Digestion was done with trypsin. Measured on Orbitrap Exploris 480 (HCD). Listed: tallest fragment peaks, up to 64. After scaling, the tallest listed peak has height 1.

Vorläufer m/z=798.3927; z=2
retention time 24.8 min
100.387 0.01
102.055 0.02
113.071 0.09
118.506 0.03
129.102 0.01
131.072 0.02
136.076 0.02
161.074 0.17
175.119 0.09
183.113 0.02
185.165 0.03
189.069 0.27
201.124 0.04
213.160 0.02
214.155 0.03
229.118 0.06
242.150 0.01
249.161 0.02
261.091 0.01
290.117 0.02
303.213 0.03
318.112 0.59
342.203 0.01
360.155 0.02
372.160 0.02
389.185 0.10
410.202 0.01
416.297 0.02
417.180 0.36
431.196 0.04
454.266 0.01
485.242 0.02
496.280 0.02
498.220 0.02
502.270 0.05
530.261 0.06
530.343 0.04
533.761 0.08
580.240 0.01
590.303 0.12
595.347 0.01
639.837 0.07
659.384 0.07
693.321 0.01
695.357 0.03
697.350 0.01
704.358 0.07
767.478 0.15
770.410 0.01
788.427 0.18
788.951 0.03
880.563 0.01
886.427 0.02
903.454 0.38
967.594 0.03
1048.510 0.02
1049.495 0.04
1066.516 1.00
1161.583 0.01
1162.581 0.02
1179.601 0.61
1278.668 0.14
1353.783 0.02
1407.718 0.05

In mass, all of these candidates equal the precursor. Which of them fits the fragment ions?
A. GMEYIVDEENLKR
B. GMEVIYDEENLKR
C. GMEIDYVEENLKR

B, peptide GMEVIYDEENLKR. b and y ion matches: 14 for A, 20 for B and 13 for C.

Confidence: 0.99
Fragment annotation: [(102.055, "E immonium"), (136.076, "Y immonium"), (161.074, "a2"), (175.119, "y1"), (185.165, "int. VI-CO"), (189.069, "b2"), (201.124, "int. EV-CO"), (213.160, "int. VI"), (229.118, "int. EV"), (261.091, "int. ME"), (290.117, "a3"), (303.213, "y2"), (318.112, "b3"), (342.203, "int. EVI"), (389.185, "a4"), (416.297, "y3"), (417.180, "b4"), (502.270, "a5"), (530.261, "b5"), (530.343, "y4"), (533.761, "y8^2"), (590.303, "y9^2"), (639.837, "y10^2"), (659.384, "y5"), (693.321, "b6"), (695.357, "y11-H2O^2"), (704.358, "y11^2"), (770.410, "y6-H2O"), (788.427, "y6"), (886.427, "y7-NH3"), (903.454, "y7"), (1048.510, "y8-H2O"), (1049.495, "y8-NH3"), (1066.516, "y8"), (1161.583, "y9-H2O"), (1162.581, "y9-NH3"), (1179.601, "y9"), (1278.668, "y10"), (1407.718, "y11")]